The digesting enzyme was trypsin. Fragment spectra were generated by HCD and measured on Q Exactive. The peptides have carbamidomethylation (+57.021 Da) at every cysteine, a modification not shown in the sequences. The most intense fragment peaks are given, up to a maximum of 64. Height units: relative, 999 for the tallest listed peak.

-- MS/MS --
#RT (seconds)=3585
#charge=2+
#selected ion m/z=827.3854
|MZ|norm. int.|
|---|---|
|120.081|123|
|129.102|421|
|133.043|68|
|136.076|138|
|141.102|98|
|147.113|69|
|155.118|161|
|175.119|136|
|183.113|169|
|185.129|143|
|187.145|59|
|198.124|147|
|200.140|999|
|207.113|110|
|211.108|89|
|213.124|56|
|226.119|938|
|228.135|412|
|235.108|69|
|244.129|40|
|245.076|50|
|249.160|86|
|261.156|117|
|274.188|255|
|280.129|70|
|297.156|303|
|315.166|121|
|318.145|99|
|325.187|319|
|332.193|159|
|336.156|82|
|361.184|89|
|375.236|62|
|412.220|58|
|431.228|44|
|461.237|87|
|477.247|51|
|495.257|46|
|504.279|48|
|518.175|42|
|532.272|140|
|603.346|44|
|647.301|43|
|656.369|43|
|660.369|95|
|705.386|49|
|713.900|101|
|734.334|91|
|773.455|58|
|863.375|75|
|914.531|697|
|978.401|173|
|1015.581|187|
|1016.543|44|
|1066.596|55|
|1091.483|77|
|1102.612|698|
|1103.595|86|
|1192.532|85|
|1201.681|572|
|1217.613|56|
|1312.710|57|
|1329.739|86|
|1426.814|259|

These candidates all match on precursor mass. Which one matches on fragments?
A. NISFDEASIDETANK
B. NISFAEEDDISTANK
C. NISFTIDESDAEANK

C
b and y ions that find a matching peak: 6 for A, 6 for B and 13 for C.

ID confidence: confident, 99%
Ions assigned: 200.140 a2+ | 129.102 y1-H2O+ | 228.135 b2+ | 297.156 b3-H2O+ | 978.401 y9+ | 332.193 y3+ | 532.272 y5+ | 120.081 F immonium | 315.166 b3+ | 261.156 y2+ | 318.145 SFT-H2O internal | 734.334 y7+ | 211.108 b2-NH3+ | 461.237 y4+ | 1192.532 y11+ | 336.156 SFT internal | 1091.483 y10+ | 863.375 y8+ | 147.113 y1+ | 647.301 y6+ | 244.129 y2-NH3+
Another precursor seems to contribute: KVPQVSTPTLVEISR, 2+, precursor 827.48. Ions: 175.119 y1+ | 375.236 y3+ | 504.279 y4+ | 603.346 y5+ | 914.531 y8+ | 1015.581 y9+ | 1102.612 y10+ | 1201.681 y11+ | 1329.739 y12+